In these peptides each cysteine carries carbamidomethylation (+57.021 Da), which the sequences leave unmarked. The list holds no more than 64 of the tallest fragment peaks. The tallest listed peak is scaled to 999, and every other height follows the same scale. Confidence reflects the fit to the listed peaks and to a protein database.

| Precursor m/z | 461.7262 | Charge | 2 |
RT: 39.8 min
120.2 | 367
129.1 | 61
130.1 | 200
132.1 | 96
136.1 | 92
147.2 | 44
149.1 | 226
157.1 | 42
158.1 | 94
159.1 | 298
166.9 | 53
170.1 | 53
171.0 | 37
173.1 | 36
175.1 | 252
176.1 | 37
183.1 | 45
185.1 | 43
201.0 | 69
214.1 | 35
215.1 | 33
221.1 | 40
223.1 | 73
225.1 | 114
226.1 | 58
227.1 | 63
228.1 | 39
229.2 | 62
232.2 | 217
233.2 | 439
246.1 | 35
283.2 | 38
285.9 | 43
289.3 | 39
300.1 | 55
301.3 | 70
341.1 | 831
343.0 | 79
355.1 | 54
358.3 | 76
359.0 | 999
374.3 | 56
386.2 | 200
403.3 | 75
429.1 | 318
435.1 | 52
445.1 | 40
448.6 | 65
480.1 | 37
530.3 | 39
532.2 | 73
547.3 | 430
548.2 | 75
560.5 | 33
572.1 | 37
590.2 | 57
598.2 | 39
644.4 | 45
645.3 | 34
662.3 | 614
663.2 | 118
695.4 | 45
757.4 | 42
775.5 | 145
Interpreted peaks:
y1: 175.1
y3: 403.3
y5: 547.3
y6: 662.3
y7: 775.5
y1-H2O: 157.1
y1-NH3: 158.1
y3-NH3: 386.2
y5-NH3: 530.3
y6-H2O: 644.4
y7-H2O: 757.4
b3-H2O: 358.3
a2: 233.2
y5 M+1: 548.2
y6 M+1: 663.2
ID: FLDGSPMR (99%)
Chemical formula: C40H63N11O12S
Theoretical neutral mass: 921.4378 Da
Error: +0.0 ppm
Share of listed intensity explained: 32%
From protein: D-isomer specific 2-hydroxyacid dehydrogenase, NAD-binding (MSMEG_3422, A0QXT8)
Organism: Mycolicibacterium smegmatis
Neutral mass: 921.438 Da
Order not fixed by the main ion series: G4-S5, P6-M7

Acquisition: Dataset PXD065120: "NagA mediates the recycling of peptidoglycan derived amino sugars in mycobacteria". The sample was taken from Mycolicibacterium smegmatis. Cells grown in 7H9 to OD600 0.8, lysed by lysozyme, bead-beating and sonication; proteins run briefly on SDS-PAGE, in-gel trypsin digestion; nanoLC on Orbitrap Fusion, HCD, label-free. Sample conditions: material: whole cells; medium: Middlebrook 7H9; time: mid-exponential phase (OD600 0.8); genotype: wild type. enzyme=trypsin. Run on Orbitrap Fusion. Fragments were measured at unit resolution, so match them within 0.5 m/z.